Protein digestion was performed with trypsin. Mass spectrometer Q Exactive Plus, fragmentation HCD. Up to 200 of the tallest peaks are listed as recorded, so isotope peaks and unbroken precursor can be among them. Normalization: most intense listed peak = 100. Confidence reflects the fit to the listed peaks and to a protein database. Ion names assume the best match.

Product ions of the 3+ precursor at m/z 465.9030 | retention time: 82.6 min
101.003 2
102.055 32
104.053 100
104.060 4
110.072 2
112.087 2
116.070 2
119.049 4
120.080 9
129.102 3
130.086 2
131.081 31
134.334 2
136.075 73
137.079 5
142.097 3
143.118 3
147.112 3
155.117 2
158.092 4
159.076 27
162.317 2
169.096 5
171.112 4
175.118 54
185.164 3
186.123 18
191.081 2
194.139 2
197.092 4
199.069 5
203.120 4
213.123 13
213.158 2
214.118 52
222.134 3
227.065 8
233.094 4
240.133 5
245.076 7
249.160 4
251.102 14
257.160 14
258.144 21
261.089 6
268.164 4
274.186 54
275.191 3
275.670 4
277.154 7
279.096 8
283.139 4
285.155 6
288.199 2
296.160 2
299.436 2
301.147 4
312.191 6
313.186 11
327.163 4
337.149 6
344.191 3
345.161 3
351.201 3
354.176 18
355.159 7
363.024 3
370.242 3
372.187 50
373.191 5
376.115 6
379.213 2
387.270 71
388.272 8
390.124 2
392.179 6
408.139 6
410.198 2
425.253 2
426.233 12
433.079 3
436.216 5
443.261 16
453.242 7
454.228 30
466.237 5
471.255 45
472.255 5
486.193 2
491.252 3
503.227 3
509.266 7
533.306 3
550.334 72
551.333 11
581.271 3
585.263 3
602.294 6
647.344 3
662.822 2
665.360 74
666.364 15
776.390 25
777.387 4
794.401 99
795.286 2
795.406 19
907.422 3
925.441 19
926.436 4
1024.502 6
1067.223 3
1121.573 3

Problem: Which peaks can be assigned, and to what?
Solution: 175.118 y1 +R; 274.186 y2 +V; 387.270 y3 +L; 194.139 y3²⁺; 550.334 y4 +Y; 275.670 y4²⁺; 665.360 y5 +D; 794.401 y6 +E; 925.441 y7 +M; 1024.502 y8 +V; 159.076 b2 +SA; 258.144 b3 +V; 372.187 b4 +N; 471.255 b5 +V; 602.294 b6 +M; 158.092 y1-NH3; 257.160 y2-NH3; 370.242 y3-NH3; 533.306 y4-NH3; 647.344 y5-H2O; 776.390 y6-H2O; 240.133 b3-H2O; 354.176 b4-H2O; 355.159 b4-NH3; 453.242 b5-H2O; 454.228 b5-NH3; 585.263 b6-NH3; 131.081 a2; 344.191 a4; 443.261 a5; 143.118 int AV-CO; 171.112 int AV; 185.164 int LV-CO; 186.123 int VN-CO; 213.158 int LV; 214.118 int VN; 227.065 int ED-H2O; 233.094 int ME-CO; 245.076 int ED; 249.160 int YL-CO; 251.102 int DY-CO; 261.089 int ME; 277.154 int YL; 279.096 int DY; 285.155 int AVN; 313.186 int VNV; 376.115 int MED; 392.179 int DYL; 408.139 int EDY; 102.055 imm(E); 104.053 imm(M); 112.087 imm(R-NH3); 136.075 imm(Y); 137.079 imm(Y) M+1; 275.191 y2 M+1; 373.191 b4 M+1; 388.272 y3 M+1; 472.255 b5 M+1; 551.333 y4 M+1; 666.364 y5 M+1; 777.387 y6-H2O M+1; 795.406 y6 M+1; 926.436 y7 M+1

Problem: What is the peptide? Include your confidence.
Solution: SAVNVMEDYLVR (99%)